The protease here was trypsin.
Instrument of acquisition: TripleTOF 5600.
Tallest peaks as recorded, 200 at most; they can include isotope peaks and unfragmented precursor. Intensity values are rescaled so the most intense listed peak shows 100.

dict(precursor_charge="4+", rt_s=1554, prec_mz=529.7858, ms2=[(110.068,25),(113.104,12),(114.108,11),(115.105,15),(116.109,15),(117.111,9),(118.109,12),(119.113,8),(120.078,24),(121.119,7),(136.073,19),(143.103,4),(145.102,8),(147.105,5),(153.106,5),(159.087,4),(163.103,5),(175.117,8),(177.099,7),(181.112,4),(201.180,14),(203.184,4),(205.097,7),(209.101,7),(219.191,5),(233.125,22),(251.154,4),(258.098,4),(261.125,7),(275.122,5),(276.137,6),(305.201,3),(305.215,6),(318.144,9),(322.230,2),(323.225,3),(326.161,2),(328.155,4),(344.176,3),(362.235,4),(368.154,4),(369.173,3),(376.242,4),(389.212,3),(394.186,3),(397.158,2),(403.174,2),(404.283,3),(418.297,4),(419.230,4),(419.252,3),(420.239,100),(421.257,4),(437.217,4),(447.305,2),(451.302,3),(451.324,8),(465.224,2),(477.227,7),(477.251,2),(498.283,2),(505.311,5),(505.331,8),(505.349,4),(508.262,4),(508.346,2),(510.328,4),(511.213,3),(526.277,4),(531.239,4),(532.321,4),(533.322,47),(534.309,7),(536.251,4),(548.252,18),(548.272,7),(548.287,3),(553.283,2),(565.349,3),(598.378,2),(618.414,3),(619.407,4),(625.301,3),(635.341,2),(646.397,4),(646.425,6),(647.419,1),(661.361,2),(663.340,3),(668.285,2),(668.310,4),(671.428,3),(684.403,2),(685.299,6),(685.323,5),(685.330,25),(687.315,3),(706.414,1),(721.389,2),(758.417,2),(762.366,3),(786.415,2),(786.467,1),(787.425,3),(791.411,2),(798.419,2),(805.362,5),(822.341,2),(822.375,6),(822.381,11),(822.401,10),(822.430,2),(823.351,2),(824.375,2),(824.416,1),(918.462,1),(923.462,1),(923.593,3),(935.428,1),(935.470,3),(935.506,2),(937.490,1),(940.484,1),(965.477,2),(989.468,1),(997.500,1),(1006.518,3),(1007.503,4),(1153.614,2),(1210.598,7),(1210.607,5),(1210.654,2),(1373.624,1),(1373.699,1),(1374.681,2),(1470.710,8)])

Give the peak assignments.
b1 420.239, b2 533.322, H immonium 110.068, Y immonium 136.073, y5 548.252, reporter 115.105, reporter 116.109, reporter 113.104, reporter 118.109, y7 822.381, reporter 114.108, int PYG 318.144, reporter 117.111, reporter 119.113, a2 505.331, y1 175.117, y13 1470.710, reporter 121.119, int GF 205.097, y4 477.227, int PY 261.125, y11 1210.598, int GFA 276.137, cleaved tag 305.215, y6 685.323, y7-NH3 805.362, b3 646.397, int PYGFA 536.251, a3 618.414, y9 1006.518, y8 935.470, y6-NH3 668.285, y3-NH3 403.174, y9-NH3 989.468

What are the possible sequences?
(itraq8)-DLLPYGFAIHHAGMNR
Certainty: 0.99
Alternative assignments: -

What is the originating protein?
RNA helicase (Ahy_A02g005841, A0A445E8L3), residues 810 to 825; it is shared, with other genes numbering 1.

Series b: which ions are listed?
b1, b2 and b3.